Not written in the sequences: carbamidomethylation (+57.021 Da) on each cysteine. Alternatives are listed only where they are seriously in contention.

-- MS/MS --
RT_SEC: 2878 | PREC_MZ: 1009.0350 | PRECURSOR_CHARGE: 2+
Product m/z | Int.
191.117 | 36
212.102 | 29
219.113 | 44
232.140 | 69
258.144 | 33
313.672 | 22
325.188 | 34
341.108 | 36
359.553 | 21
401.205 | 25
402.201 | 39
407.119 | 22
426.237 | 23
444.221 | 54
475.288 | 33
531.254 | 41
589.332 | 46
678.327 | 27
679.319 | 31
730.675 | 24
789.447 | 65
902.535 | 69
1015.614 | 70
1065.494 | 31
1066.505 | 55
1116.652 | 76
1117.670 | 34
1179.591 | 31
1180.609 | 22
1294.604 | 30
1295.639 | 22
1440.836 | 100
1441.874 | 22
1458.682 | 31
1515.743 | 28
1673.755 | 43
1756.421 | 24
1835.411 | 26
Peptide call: FAENDPNLTLLSINSLQK
Est. probability: 0.90
Modified residues: none; Molecular formula: C89H145N23O30; Theoretical neutral mass: 2016.0528 Da; Precursor error: +1.3 ppm; Matched intensity: 46%; Cleavages seen: 8 of 17; From protein: AP-3 complex subunit beta (APL6, P46682); Protein positions: 108-125; Taxon: Saccharomyces cerevisiae; Order not shown by the fragments: F1-A2, E3-D5, P6-L8, S12-I13, S15-K18
Peak identities: y13 (1440.836) | y10 (1116.652) | y9 (1015.614) | y8 (902.535) | y7 (789.447) | y5 (589.332) | b2 (219.113) | int SINS (402.201) | a2 (191.117) | int PNL (325.188) | y2-NH3 (258.144) | y4 (475.288) | int PNLT (426.237)

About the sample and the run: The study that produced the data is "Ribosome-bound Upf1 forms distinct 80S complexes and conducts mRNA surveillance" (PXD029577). Material from Saccharomyces cerevisiae was analysed. The study asks when and how the nonsense-mediated mRNA decay factors Upf1, Upf2 and Upf3 associate with ribosomes in yeast. FLAG-tagged wild-type and mutant Upf proteins were immunopurified with their bound ribosomes, and the input and immunopurified ribosome fractions were analysed by mass spectrometry. Biological triplicates of each strain were measured in technical triplicate. Proteins were subjected to digestion with trypsin.